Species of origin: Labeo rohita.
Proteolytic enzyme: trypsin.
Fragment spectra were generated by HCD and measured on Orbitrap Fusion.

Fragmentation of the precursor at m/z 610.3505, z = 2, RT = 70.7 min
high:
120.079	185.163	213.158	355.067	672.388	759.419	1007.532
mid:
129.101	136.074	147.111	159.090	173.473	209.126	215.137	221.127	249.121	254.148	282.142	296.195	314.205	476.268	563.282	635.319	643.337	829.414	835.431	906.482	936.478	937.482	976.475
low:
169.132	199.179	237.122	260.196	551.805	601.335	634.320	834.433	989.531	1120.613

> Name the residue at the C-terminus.
Lysine (K)

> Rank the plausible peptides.
VLTFSPVSELK, confident

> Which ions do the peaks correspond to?
120.079 F immonium
129.101 y1-H2O
147.111 y1
185.163 a2
213.158 b2
215.137 internal LT
221.127 internal TF-CO
249.121 internal TF
260.196 y2
296.195 b3-H2O
314.205 b3
476.268 y4
551.805 y10-H2O^2
601.335 p-H2O^2
672.388 y6
759.419 y7
906.482 y8
989.531 y9-H2O
1007.532 y9
1120.613 y10

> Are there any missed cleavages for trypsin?
No missed sites.

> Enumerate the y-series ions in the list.
y1, y2, y4, y6, y7, y8, y9 and y10.